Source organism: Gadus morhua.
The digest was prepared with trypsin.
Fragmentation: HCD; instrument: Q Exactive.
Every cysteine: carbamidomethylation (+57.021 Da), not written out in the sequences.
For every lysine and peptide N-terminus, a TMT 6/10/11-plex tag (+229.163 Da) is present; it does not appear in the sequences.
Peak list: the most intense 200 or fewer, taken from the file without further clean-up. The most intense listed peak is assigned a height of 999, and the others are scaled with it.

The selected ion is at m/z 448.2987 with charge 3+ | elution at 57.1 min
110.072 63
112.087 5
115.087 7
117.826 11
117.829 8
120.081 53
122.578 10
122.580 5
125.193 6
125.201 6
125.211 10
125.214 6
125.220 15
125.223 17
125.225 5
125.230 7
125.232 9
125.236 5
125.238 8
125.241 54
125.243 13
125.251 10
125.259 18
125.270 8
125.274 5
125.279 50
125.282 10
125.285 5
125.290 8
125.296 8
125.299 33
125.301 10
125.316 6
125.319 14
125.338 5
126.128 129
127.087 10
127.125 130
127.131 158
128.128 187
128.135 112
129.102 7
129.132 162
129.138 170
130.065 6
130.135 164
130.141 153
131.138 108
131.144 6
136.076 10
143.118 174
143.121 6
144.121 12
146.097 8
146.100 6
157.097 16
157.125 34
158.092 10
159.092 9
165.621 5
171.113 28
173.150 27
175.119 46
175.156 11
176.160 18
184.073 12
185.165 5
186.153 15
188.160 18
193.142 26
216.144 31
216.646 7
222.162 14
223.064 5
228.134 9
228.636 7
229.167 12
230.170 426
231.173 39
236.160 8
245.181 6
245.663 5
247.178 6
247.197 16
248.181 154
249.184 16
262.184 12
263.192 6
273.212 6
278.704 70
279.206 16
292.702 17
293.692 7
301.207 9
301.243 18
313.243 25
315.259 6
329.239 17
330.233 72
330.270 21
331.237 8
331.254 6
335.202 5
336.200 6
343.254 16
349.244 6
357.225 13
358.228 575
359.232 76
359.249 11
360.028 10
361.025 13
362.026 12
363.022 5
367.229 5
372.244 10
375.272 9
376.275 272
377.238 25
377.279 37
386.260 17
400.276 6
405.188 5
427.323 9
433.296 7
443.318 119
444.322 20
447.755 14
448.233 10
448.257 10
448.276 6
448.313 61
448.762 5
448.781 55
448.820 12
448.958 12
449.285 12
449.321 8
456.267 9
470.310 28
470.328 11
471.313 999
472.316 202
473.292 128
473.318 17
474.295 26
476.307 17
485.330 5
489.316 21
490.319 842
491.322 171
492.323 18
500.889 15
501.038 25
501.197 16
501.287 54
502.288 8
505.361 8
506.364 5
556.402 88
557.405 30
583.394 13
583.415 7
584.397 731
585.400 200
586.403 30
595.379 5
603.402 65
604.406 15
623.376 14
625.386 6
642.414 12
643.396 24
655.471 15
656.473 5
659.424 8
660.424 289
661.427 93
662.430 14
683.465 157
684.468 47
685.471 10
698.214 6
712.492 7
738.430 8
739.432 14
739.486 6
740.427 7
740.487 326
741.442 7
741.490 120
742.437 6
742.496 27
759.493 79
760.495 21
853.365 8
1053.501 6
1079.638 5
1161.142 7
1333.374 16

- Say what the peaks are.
  376.28 y1
490.32 y2
245.66 y2++
603.40 y3
660.42 y4
759.49 y5
358.23 b1
471.31 b2
584.40 b3
683.47 b4
740.49 b5
359.25 y1-NH3
473.29 y2-NH3
293.69 y3-NH3++
642.41 y4-H2O
643.40 y4-NH3
330.23 a1
443.32 a2
556.40 a3
655.47 a4
712.49 a5
129.10 int. VG-CO
143.12 int. GI-CO
157.10 int. VG
171.11 int. GI
228.13 int. IN
230.17 whole tag
126.13 reporter
127.13 reporter
127.13 reporter
128.13 reporter
128.14 reporter
129.13 reporter
129.14 reporter
130.14 reporter
130.14 reporter
131.14 reporter
131.14 reporter
144.12 int. GI-CO isotope
231.17 whole tag isotope
331.24 a1 isotope
359.23 b1 isotope
377.28 y1 isotope
444.32 a2 isotope
472.32 b2 isotope
473.32 b2 2nd isotope
474.30 y2-NH3 isotope
491.32 y2 isotope
492.32 y2 2nd isotope
557.41 a3 isotope
585.40 b3 isotope
586.40 b3 2nd isotope
604.41 y3 isotope
656.47 a4 isotope
661.43 y4 isotope
662.43 y4 2nd isotope
684.47 b4 isotope
685.47 b4 2nd isotope
741.49 b5 isotope
742.50 b5 2nd isotope
760.50 y5 isotope

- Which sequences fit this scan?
  1) QLIVGINK (confidence 99%)